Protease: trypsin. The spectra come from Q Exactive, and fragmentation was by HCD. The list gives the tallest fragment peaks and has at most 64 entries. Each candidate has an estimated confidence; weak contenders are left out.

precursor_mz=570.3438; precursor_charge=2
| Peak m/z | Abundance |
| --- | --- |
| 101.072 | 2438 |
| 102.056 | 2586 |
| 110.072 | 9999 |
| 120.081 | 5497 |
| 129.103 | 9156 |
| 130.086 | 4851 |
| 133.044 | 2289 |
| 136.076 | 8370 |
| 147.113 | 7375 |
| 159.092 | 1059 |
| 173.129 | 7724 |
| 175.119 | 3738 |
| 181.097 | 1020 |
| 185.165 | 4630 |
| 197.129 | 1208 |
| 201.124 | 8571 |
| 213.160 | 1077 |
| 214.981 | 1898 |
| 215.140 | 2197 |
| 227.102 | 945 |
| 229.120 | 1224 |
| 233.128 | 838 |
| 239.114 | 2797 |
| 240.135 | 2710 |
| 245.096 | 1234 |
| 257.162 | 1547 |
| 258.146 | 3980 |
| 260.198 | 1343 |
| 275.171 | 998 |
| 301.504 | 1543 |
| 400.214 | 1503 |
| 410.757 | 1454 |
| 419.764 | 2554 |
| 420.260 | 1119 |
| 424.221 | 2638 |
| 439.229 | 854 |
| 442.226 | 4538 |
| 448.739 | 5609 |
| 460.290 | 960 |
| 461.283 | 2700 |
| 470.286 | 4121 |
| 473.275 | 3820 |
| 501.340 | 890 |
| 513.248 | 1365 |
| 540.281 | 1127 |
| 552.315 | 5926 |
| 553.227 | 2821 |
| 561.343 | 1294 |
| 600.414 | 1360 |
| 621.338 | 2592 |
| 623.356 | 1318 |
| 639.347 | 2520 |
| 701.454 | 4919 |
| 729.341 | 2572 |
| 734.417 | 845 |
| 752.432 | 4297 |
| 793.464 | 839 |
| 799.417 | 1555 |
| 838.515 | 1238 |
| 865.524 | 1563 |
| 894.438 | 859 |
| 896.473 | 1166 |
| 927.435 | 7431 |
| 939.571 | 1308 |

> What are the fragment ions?
mz,ion
147.113,y1
275.171,y2
501.340,y4
600.414,y5
701.454,y6
838.515,y7
419.764,y7^2
939.571,y8
470.286,y8^2
201.124,b2
439.229,b4
540.281,b5
639.347,b6
752.432,b7
865.524,b8
129.103,y1-H2O
130.086,y1-NH3
257.162,y2-H2O
258.146,y2-NH3
410.757,y7-H2O^2
461.283,y8-H2O^2
621.338,b6-H2O
734.417,b7-H2O
173.129,a2
561.343,p-H2O^2
185.165,VL-CO internal
197.129,LT-H2O internal
213.160,VL internal
215.140,LT internal
239.114,TH internal
101.072,imm Q
110.072,imm H

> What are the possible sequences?
SLTHTVLLQK
Reliability: almost certain, 99%
Could also be: none